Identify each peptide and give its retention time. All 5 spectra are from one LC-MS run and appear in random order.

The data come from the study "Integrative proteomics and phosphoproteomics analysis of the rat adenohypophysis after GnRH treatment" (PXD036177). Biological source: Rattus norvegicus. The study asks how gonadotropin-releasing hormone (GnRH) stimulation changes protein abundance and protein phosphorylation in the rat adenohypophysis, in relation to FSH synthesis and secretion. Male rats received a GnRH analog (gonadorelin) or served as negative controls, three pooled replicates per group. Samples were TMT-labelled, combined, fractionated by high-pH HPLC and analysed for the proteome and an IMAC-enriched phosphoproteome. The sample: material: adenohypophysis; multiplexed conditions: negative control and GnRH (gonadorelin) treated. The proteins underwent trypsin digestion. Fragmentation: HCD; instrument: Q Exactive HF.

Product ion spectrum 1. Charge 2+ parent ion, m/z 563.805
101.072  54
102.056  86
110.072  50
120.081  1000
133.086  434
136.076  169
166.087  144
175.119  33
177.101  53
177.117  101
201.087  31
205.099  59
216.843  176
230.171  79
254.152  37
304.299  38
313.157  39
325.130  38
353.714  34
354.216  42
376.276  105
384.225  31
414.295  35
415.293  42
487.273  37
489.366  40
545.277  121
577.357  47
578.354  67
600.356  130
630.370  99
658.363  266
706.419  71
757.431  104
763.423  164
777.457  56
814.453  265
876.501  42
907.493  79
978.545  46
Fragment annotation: immonium E = 102.056 | immonium F = 120.081 | y1 = 166.087 | int. GF-CO = 177.101 | int. GF = 205.099 | intact tag = 230.171 | y2 = 313.157 | b3 = 545.277 | a4 = 630.370 | b4 = 658.363 | b5 = 757.431 | b6 = 814.453
Leading candidate: [TMT6plex]-EEGIVGFF 0.98
Elution time: 52.6 minutes

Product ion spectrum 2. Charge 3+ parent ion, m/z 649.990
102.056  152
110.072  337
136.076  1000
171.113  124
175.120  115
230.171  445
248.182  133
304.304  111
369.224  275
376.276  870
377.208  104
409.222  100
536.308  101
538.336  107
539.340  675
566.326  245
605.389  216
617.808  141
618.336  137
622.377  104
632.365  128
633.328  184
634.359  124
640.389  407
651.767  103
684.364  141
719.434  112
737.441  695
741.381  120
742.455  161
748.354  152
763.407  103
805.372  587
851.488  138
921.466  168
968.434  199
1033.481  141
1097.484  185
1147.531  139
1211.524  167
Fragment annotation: immonium E = 102.056 | immonium Y = 136.076 | intact tag = 230.171 | y4++ = 369.224 | y1 = 376.276 | b1 = 377.208 | y2 = 539.340 | y3-H2O = 622.377 | b3 = 633.328 | y3 = 640.389 | y4-H2O = 719.434 | y4 = 737.441 | b4 = 748.354 | b5 = 805.372 | y5 = 851.488 | b6 = 968.434 | b7-CH4SO = 1033.481 | b7 = 1097.484 | b8-CH4SO = 1147.531 | b8 = 1211.524
Leading candidate: [TMT6plex]-M[Oxidation]QQN[Deamidated]GYENPTYK[TMT6plex] 0.99
Elution time: 22.9 minutes

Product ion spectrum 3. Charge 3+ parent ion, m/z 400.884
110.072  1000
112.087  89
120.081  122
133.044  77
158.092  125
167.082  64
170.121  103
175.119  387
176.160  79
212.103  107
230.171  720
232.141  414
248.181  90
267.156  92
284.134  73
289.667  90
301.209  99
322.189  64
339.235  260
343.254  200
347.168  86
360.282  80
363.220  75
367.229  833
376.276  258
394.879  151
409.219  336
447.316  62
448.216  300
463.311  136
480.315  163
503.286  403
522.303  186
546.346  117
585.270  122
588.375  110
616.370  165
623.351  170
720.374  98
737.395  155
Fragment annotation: immonium H = 110.072 | immonium R-NH3 = 112.087 | immonium C(cam) = 133.044 | y1-NH3 = 158.092 | y1 = 175.119 | intact tag = 230.171 | y2 = 232.141 | y5-H2O++ = 284.134 | b1 = 343.254 | y3 = 347.168 | precursor-H2O+++ = 394.879 | y4 = 448.216 | b2 = 503.286 | y5 = 585.270 | a3 = 588.375 | b3 = 616.370
Leading candidate: [TMT6plex]-IC[Carbamidomethyl]IHTN[Deamidated]GR 0.99
Elution time: 19.7 minutes

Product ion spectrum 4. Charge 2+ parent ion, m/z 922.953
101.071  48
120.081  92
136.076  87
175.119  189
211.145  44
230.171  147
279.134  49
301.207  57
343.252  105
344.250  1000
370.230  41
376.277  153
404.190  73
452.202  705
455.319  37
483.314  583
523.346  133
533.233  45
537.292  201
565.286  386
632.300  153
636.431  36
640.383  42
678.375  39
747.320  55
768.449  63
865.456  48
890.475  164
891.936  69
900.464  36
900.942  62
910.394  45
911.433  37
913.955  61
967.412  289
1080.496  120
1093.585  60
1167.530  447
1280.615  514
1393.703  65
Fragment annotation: immonium Y = 136.076 | y1 = 175.119 | intact tag = 230.171 | b1 = 301.207 | y3 = 404.190 | b2 = 452.202 | y4 = 533.233 | a3 = 537.292 | b3 = 565.286 | y5 = 632.300 | b4 = 678.375 | y6 = 747.320 | y7 = 910.394 | precursor-H2O++ = 913.955 | y8 = 967.412 | y9 = 1080.496 | y10 = 1167.530 | y11 = 1280.615 | y12 = 1393.703
Leading candidate: [TMT6plex]-AC[Trioxidation]LISLGYDVENDR 0.90
Elution time: 51.1 minutes

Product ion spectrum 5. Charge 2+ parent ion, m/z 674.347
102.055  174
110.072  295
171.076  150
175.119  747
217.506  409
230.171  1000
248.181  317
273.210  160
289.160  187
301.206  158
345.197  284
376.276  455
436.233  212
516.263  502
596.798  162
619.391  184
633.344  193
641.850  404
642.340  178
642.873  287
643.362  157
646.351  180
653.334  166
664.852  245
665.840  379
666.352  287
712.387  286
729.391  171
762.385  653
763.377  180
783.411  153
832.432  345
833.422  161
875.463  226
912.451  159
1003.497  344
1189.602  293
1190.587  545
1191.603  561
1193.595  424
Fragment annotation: immonium E = 102.055 | y1 = 175.119 | intact tag = 230.171 | b1 = 345.197 | y3 = 436.233 | b3 = 516.263 | precursor-NH3++ = 665.840 | b5 = 712.387 | b6 = 783.411 | y7 = 832.432 | y9 = 1003.497
Leading candidate: [TMT6plex]-N[Deamidated]GNPVAENFR 0.99
Elution time: 25.2 minutes